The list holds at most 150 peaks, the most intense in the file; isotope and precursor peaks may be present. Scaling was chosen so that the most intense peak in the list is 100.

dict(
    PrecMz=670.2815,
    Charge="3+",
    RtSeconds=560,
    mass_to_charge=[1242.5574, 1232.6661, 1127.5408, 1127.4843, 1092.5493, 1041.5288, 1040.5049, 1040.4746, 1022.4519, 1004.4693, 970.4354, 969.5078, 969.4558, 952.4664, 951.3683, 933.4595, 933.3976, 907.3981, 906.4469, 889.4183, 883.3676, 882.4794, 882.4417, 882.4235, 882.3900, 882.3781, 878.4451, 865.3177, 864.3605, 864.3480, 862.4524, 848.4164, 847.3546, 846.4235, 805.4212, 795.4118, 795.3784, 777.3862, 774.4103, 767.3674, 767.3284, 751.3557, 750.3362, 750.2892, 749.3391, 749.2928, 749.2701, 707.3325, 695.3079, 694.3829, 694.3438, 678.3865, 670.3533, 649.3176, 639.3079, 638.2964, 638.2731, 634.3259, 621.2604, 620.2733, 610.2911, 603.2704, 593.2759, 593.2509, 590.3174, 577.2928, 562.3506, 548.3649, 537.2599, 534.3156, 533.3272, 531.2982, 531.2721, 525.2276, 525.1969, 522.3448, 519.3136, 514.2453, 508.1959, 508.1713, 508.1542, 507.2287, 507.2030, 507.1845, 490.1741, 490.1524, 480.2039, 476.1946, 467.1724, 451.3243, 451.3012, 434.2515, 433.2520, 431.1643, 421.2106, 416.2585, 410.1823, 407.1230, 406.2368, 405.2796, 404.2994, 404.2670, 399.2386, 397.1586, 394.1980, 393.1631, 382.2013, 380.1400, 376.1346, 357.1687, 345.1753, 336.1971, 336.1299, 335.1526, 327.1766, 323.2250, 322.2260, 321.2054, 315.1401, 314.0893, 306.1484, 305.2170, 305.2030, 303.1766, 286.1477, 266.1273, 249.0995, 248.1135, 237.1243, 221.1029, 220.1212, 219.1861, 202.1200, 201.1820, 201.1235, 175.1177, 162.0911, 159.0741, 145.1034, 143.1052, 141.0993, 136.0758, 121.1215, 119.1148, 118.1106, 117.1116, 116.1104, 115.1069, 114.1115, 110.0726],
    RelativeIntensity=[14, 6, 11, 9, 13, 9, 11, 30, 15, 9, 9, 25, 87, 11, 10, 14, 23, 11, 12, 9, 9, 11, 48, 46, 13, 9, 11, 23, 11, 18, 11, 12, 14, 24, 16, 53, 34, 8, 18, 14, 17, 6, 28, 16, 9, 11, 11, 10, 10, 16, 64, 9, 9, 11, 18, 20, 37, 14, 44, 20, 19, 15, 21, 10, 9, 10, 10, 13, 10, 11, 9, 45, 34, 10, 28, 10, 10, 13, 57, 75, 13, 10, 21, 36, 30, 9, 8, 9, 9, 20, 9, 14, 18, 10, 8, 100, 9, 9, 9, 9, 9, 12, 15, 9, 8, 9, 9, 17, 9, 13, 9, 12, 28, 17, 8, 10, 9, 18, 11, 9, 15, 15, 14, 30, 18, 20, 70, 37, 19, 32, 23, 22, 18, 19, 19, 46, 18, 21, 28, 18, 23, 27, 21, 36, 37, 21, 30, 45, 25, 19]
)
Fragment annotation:
m/z 110.0726: imm. H
m/z 114.1115: reporter
m/z 115.1069: reporter
m/z 116.1104: reporter
m/z 117.1116: reporter
m/z 118.1106: reporter
m/z 119.1148: reporter
m/z 121.1215: reporter
m/z 136.0758: imm. Y
m/z 159.0741: int. SA
m/z 175.1177: y1
m/z 248.1135: b2-H2O
m/z 249.0995: b2-NH3
m/z 266.1273: b2
m/z 286.1477: y2-NH3
m/z 303.1766: y2
m/z 335.1526: b3-H2O
m/z 336.1299: b3-NH3
m/z 380.1400: int. TYD
m/z 393.1631: b4-NH3
m/z 399.2386: y3-NH3
m/z 410.1823: b4
m/z 416.2585: y3
m/z 467.1724: int. STYD
m/z 476.1946: b9-H2O^2
m/z 507.2030: b5-H2O
m/z 508.1713: b5-NH3
m/z 514.2453: y4-NH3
m/z 525.1969: b5
m/z 531.2982: y4
m/z 610.2911: a6
m/z 620.2733: b6-H2O
m/z 621.2604: b6-NH3
m/z 638.2964: b6
m/z 694.3438: y5
m/z 749.2928: b7-H2O
m/z 750.2892: b7-NH3
m/z 767.3284: b7
m/z 777.3862: y6-H2O
m/z 795.4118: y6
m/z 864.3480: b8-H2O
m/z 865.3177: b8-NH3
m/z 882.3900: b8
m/z 882.4235: y7
m/z 951.3683: b9-H2O
m/z 952.4664: y8-NH3
m/z 969.4558: y8
m/z 1022.4519: b10-H2O
m/z 1040.5049: y9
m/z 1127.4843: b11
m/z 1127.5408: y10
m/z 1242.5574: y11
Plausible peptides:
1. QHSGDIEDSASSTYDLQR, high
Elemental formula: C81H125N25O35; Calculated mass: 2007.8770 Da; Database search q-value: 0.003; Precursor neutral mass: 2007.823 Da

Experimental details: Source species: Arachis hypogaea. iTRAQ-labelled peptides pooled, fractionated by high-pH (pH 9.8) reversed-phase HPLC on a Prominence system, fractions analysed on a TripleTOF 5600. Protease: trypsin. Data were collected on TripleTOF 5600.